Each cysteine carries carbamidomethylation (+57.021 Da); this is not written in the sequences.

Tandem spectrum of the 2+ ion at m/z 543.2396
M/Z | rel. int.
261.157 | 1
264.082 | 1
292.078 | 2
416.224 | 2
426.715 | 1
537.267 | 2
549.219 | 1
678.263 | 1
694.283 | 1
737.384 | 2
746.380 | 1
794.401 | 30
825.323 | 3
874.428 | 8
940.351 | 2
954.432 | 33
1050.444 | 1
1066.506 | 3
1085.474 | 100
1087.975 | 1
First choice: MCGK(lac)EFNK
Conf.: high, 90%
PTMs: lactylation on K4
Elemental formula: C45H72N12O15S2
Calculated mass: 1084.4682 Da
Error: -3.2 ppm
Explained intensity: 90%
Cleavages seen: 6 of 7
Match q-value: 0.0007
Protein's organism: Mus musculus
Ion assignments: parent+ = 1085.474, y7+ = 954.432, y6+ = 794.401, b6+ = 825.323, y5+ = 737.384, b2+ = 292.078, y4+ = 537.267, a2+ = 264.082, b4+ = 549.219, y2+ = 261.157, b5+ = 678.263

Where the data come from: Biological source: Mus musculus. Experimental condition: material: kidney. Enzymatic digestion was performed using trypsin. Data were collected on timsTOF Pro. Note that fragments of known charge are reported as if singly charged.